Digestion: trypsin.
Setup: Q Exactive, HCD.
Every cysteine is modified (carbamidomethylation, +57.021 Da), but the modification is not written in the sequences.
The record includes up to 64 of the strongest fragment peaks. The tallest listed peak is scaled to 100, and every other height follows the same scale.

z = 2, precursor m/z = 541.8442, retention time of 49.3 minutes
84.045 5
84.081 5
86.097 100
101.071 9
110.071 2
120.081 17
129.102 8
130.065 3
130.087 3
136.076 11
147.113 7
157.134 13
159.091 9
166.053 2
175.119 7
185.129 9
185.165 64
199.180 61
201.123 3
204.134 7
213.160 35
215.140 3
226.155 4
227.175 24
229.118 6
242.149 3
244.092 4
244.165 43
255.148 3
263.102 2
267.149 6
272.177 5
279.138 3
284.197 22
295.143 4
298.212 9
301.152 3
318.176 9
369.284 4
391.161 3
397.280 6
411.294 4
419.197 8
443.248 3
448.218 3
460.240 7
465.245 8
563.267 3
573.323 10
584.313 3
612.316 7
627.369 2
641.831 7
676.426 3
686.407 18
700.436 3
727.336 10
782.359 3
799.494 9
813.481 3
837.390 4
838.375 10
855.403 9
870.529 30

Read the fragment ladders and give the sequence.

Precursor at m/z 541.8442 and 2+, hence neutral mass 1081.674 Da.

With water plus a proton (19.018) as the starting point, the y ladder from the C-terminus reads:
y1 147.113: +128.095 = K
y2 244.165: +97.052 = P
y4 460.240: +216.075 = maybe D + T, or E + S; order not shown
y5 573.323: +113.083 = L/I
y6 686.407: +113.084 = L/I
y7 799.494: +113.087 = L/I
y8 870.529: +71.035 = A
The whole peptide (MH+) lies 212.15 above the last y ion, matching maybe L/I + V; order not shown

The b ions, taken from the N-terminus, build up from a proton (1.007):
b2 213.160: +212.153 = maybe L/I + V; order not shown
b3 284.197: +71.037 = A
b4 397.280: +113.083 = L/I

Reading, N- to C-terminus: [212.153]ALLL[216.075]PK (unresolved stretches are given as masses). L is written for L/I.

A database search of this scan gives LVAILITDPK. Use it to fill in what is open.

212.153: LV, 212.152 by calculation
216.075: TD, 216.075 by calculation
The whole peptide comes to 1081.675 Da, against 1081.674 measured.

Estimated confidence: near certain
Marked peaks: K-NH3 immonium (84.08), L/I immonium (86.10), y1-H2O (129.10), y1-NH3 (130.09), y1 (147.11), internal-AI-CO (157.13), internal-AI (185.13), a2 (185.17), b2 (213.16), internal-IT (215.14), y2-H2O (226.16), y2 (244.17), b3 (284.20), internal-AIL (298.21), a4 (369.28), b4 (397.28), internal-AILI (411.29), internal-LITD (443.25), y4 (460.24), y5 (573.32), y6 (686.41), y7 (799.49), y8 (870.53)
Probable second peptide in the scan: LLQDFFNGK (2+), giving y2 (204.13), b2 (227.18), y3 (318.18), y4 (465.25), y5 (612.32), y6 (727.34), y7 (855.40)